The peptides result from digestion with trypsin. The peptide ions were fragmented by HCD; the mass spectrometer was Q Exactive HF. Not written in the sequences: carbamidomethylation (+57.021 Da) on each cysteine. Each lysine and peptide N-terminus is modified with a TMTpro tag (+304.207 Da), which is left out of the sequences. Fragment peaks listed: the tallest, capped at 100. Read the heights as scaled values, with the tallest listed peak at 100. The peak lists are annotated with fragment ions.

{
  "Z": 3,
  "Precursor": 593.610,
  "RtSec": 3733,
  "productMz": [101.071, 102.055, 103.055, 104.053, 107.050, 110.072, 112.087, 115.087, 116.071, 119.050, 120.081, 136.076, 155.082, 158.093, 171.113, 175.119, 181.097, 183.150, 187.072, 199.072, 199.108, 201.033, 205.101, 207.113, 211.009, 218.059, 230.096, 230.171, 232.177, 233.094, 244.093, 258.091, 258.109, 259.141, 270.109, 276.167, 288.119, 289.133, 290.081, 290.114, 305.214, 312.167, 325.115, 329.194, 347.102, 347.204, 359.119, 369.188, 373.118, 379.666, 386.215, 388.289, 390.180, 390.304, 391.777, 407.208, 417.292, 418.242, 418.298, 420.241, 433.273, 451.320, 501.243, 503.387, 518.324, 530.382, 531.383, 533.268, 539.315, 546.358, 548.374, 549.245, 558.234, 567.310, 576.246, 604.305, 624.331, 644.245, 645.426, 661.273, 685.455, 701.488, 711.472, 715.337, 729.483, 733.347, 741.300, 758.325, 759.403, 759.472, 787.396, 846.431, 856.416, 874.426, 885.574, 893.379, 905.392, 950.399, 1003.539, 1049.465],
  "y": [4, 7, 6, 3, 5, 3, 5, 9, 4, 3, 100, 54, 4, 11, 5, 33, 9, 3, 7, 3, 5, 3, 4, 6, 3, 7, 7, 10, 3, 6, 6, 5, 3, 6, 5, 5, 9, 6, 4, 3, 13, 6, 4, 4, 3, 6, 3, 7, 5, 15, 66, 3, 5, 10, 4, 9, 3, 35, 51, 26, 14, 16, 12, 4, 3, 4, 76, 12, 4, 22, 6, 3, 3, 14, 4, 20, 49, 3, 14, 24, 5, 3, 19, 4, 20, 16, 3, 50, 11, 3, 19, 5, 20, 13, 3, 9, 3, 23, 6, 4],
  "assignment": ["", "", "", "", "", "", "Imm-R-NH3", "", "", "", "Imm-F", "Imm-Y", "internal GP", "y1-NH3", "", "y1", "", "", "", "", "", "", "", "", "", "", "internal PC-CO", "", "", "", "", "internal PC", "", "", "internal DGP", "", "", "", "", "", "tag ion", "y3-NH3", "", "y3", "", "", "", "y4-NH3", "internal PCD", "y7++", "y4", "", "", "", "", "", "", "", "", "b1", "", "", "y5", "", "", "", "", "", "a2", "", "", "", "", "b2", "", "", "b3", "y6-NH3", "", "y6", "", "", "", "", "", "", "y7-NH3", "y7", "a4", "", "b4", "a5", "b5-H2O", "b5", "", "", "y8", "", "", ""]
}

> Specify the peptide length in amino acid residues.
13 residues in total.

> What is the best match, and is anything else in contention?
DFGYSFPCDGPGR
How sure: confident, 99%
Other contenders: -
Likely also present: LLPTVGCEADAATR (3+), giving 276.17 y2, 347.20 y3, 418.24 y4, 531.38 b2, 533.27 y5, 604.31 y6, 729.48 b4, 733.35 y7, 885.57 b6, 893.38 y8, 950.40 y9, 1049.47 y10